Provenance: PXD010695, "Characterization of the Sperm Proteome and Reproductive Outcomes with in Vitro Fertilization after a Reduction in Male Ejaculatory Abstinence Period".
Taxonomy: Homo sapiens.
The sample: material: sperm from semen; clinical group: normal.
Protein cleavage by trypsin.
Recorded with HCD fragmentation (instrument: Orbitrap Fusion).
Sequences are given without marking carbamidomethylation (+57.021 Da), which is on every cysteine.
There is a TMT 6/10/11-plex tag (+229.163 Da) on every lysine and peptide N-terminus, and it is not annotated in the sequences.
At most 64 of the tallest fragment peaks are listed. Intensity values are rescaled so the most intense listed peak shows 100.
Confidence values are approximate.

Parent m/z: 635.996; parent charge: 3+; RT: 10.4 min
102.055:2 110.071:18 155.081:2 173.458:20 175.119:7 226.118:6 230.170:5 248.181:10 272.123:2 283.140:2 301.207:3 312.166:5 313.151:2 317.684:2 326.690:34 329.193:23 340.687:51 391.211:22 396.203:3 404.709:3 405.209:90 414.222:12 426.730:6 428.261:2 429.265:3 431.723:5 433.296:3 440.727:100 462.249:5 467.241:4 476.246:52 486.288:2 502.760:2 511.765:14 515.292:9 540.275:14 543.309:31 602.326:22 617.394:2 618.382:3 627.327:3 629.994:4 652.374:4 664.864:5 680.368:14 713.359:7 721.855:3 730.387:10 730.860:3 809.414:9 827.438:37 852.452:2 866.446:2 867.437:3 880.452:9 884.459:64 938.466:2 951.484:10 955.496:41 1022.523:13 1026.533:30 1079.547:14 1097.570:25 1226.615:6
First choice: AQGGHEAAAGPQSSVPGR
Confidence: 0.99
Also possible: none in contention
PTMs: only the fixed ones
Molecular formula: C76[13C]4H129N26[15N]O27
Theoretical neutral mass: 1904.9656 Da
Protein match: Uncharacterized protein C1orf202 (C1orf202, A0A1W2PPE3)
Measured neutral mass: 1904.966 Da
Order taken from the database: P16-G17
Assignments: imm E 102.055; imm H 110.071; internal GP 155.081; y1 175.119; internal PQ 226.118; tag ion 230.170; internal EAA 272.123; internal GPQ 283.140; b1 301.207; y3-NH3 312.166; internal PQS 313.151; y3 329.193; b5++ 340.687; b6-H2O++ 396.203; b6++ 405.209; y8++ 414.222; y4 428.261; b2 429.265; b7-H2O++ 431.723; b7++ 440.727; b8-H2O++ 467.241; b8++ 476.246; b3 486.288; b9-H2O++ 502.760; b9++ 511.765; y5 515.292; b10++ 540.275; b4 543.309; y6 602.326; parent-H2O+++ 629.994; a5 652.374; b5 680.368; y7-NH3 713.359; y7 730.387; b14-H2O++ 730.860; b6 809.414; y8 827.438; a7 852.452; y9-NH3 867.437; b7 880.452; y9 884.459; y10-NH3 938.466; b8 951.484; y10 955.496; b9 1022.523; y11 1026.533; b10 1079.547; y12 1097.570; y13 1226.615